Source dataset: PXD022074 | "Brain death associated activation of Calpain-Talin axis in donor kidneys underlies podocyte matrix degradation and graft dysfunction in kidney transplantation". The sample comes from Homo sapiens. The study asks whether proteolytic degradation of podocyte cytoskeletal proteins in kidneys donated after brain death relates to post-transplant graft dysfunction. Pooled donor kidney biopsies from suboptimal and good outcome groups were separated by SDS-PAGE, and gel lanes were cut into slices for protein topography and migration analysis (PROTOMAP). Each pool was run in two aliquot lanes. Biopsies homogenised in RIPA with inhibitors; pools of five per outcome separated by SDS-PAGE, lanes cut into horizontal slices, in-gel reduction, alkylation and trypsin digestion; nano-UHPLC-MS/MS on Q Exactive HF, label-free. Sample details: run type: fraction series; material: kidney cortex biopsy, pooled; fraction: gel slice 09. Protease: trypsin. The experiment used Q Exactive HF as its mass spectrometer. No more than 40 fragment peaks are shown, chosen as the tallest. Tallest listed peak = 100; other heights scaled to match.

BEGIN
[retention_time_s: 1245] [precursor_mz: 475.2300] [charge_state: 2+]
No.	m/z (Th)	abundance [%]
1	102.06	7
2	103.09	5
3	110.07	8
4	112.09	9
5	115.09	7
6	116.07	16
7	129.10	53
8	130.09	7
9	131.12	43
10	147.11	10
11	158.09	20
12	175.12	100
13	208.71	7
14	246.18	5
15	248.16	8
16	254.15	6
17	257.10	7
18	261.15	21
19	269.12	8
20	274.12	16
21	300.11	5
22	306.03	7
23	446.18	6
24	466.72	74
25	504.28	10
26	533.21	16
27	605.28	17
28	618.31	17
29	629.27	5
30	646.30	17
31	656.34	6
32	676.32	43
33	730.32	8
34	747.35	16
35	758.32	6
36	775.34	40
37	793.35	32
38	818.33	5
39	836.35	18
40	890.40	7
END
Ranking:
#1 RC[+57.0215]ESLER 99%
Molecular formula: C36H64N14O14S; Calculated monoisotopic mass: 948.4447 Da; Error: +0.8 ppm; Explained intensity: 53%; Bond coverage: 5 of 6; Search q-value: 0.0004; Species: Homo sapiens; Neutral mass: 948.445 Da; Order taken from the database: C2-E3
Ion assignments: 102.06: immonium E, 112.09: immonium R-17, 158.09: y1-17, 175.12: y1, 300.11: b2-17, 446.18: b3, 466.72: precursor-17^2, 504.28: y4, 533.21: b4, 618.31: a5, 629.27: b5-17, 646.30: b5, 747.35: a6, 758.32: b6-17, 775.34: b6, 793.35: y6